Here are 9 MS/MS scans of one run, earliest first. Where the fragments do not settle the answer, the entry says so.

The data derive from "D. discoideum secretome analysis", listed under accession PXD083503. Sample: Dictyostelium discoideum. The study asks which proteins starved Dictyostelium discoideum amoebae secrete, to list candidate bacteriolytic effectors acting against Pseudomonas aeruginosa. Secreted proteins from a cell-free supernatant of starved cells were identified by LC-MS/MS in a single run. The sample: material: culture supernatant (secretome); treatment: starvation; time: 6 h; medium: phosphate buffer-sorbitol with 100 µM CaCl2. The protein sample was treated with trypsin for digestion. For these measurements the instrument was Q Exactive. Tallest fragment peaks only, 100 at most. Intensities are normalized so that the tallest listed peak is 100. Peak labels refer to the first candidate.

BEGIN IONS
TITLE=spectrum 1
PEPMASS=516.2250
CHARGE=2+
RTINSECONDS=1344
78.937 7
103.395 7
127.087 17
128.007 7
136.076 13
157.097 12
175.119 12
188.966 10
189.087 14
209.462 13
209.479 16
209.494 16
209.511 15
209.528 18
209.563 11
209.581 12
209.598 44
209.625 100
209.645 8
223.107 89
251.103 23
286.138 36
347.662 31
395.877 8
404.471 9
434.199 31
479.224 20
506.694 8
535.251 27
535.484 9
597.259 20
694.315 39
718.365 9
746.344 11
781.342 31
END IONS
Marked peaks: a2 223.107, y6 694.315, y6^2 347.662, y4 434.199, y7 781.342, b2 251.103, y5 597.259, immonium Y 136.076, y1 175.119
Peptide call: SYSPYGSDR
Posterior probability: 99%
Source protein: peptidylprolyl isomerase (DDB_G0274329, Q86IX8)

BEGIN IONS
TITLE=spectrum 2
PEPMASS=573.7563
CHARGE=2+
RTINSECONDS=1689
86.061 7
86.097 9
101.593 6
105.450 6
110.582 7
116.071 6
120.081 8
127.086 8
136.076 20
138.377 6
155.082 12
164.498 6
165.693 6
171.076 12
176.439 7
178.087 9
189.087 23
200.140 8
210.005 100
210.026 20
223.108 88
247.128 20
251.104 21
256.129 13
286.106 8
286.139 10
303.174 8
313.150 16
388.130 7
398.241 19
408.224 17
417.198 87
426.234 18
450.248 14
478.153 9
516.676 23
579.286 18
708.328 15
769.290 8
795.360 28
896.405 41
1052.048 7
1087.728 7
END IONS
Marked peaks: a2 223.108, y8 896.405, y7 795.360, b2 251.104, immonium Y 136.076, y5 579.286, y6 708.328, y4 450.248, immonium F 120.081, y3 303.174
Peptide call: SYTSEEFGAR
Posterior probability: 99%
Source protein: Cysteine proteinase 5 (cprE, P54640)

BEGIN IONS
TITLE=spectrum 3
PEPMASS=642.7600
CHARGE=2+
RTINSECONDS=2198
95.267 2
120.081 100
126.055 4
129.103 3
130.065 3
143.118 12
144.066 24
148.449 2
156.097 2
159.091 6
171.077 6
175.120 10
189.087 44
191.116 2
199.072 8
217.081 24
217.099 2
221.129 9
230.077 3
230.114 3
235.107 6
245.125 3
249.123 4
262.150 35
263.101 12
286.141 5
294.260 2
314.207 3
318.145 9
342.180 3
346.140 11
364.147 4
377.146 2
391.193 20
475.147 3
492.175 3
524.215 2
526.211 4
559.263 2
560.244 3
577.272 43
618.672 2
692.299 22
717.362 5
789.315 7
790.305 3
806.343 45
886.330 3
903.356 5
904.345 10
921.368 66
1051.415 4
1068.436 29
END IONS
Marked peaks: immonium F 120.081, y7 921.368, y6 806.343, a2 189.087, y4 577.272, y2 262.150, y8 1068.436, b2 217.081, y5 692.299, y3 391.193, internal FD 263.101, b3-18 346.140, y1 175.120, y7-17 904.345, internal TF-28 221.129, b2-18 199.072, y6-17 789.315, internal FD-28 235.107, immonium W 159.091, y7-18 903.356, y8-17 1051.415, b3 364.147, y8-17^2 526.211, internal TF 249.123, internal DN 230.077, internal FDND 492.175, y2-17 245.125, y4-17 560.244, y4-18 559.263, internal FDN 377.146
Peptide call: DTFDNDWESR
Posterior probability: 99%
Source protein: Calreticulin (crtA, Q23858)

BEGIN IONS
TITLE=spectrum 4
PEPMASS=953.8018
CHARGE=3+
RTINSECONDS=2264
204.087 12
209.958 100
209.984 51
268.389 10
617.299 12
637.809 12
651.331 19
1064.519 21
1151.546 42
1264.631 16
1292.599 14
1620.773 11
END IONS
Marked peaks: y11 1151.546, y10 1064.519, y6 651.331, y12 1264.631, b12 1292.599, b12-18^2 637.809
Peptide call: AADTEYIRDGTVTTTISANDITQSSTK
Posterior probability: 60%
Next best: other (40%)

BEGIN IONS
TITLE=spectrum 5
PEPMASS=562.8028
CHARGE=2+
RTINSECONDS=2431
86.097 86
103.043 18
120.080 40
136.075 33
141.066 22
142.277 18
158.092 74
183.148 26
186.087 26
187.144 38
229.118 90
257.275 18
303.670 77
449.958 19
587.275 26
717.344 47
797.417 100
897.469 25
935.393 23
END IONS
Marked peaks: y6 797.417, b2 229.118, immonium L/I 86.097, immonium Y 136.075, y4 587.275
Peptide call: IDVPLYNYK
Posterior probability: 90%
Source protein: Carbohydrate-binding domain-containing protein (DDB_G0291324, Q54EU8)

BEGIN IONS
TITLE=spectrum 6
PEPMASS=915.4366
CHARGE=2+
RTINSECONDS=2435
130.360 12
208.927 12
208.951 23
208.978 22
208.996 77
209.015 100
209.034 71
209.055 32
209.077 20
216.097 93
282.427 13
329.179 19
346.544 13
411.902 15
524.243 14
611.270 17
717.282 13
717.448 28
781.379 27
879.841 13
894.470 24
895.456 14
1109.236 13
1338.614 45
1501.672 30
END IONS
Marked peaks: b2 216.097, y13 1338.614, y14 1501.672, y7 781.379, y8 894.470, b3 329.179, y5 611.270, y4 524.243
Peptide call: TNIYGGNTDLGISYEGR
Posterior probability: 90%
Source protein: Uncharacterized protein (DDB_G0267570, Q55GP7)

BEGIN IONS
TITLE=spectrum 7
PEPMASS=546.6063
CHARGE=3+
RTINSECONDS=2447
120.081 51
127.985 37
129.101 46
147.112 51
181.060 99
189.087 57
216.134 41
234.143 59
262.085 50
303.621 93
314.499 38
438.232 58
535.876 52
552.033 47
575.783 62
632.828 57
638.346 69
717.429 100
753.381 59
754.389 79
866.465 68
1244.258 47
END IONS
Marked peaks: y6 638.346, y8 866.465, y10^2 575.783, y7 753.381, y2 234.143, y4 438.232, immonium F 120.081, y1 147.112, b2 262.085, y1-18 129.101, y2-18 216.134
Peptide call: NM(ox)ILHM(ox)IDSLGFSK
Posterior probability: 98%
Source protein: Beta-hexosaminidase subunit A1 (hexa1, P13723)

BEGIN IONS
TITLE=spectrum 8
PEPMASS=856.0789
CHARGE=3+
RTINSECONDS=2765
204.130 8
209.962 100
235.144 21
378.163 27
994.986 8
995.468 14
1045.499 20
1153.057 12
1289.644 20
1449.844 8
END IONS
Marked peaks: b3 378.163, a2 235.144, y13 1289.644, y20^2 1045.499, y19^2 994.986, y2 204.130
Peptide call: VYDVTSFVNDHPGGGDYLIQNAGK
Posterior probability: 60%
Next best: other (40%)

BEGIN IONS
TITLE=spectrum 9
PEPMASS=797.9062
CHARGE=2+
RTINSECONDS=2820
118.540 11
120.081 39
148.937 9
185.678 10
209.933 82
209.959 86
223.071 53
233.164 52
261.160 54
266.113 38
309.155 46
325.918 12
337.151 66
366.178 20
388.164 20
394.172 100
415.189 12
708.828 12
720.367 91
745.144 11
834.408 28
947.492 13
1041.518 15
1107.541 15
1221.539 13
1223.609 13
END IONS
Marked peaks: y7 720.367, b2 261.160, a2 233.164, immonium F 120.081, y8 834.408, internal INC(cam) 388.164, y9 947.492
Peptide call: FLINC(cam)LNPGSFQGK
Posterior probability: 90%
Source protein: Peptidase S9 prolyl oligopeptidase catalytic domain-containing protein (DDB_G0280159, Q54VS8)